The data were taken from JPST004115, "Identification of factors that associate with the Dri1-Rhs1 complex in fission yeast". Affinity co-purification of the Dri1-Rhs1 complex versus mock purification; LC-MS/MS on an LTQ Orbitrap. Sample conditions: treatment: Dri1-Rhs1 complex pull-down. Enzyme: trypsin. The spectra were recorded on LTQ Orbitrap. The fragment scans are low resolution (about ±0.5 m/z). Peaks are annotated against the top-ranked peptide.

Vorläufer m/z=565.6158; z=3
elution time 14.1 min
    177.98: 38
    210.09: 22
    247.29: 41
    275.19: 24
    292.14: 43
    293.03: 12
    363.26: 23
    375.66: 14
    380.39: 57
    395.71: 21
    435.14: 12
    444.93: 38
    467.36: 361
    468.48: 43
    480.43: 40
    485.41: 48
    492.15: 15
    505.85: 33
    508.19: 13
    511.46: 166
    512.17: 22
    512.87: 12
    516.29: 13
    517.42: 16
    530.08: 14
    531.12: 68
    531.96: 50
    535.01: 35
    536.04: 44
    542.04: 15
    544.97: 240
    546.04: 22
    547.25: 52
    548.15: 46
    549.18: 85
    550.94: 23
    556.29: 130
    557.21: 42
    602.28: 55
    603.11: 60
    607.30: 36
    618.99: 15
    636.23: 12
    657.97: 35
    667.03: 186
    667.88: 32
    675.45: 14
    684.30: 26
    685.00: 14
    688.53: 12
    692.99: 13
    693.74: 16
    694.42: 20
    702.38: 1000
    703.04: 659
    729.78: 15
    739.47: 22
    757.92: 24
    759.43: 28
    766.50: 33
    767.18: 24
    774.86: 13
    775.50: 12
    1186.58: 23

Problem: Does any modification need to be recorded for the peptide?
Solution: Negative.

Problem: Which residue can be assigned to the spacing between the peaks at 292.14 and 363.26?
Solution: The spacing comes out at 71.12. That corresponds to alanine (A), residue mass 71.04.

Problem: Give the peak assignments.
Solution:
b2-NH3+	275.19
b2+	292.14
b3+	363.26
y7++	380.39
y9++	480.43
b9++	512.17
y10++	544.97
y11++	602.28
b5+	607.30
y12++	667.03
y13++	702.38
b13++	739.47
y7+	759.43
y11-NH3+	1186.58

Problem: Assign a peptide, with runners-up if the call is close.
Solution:
1. YKAEDEAESGRIQAK (prob. 99%)

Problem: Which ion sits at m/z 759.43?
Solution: At m/z 759.43: y7+, corresponding to the last 7 residues (SGRIQAK), charge 1+.

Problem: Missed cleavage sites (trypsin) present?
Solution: 2 (after K2 and R11).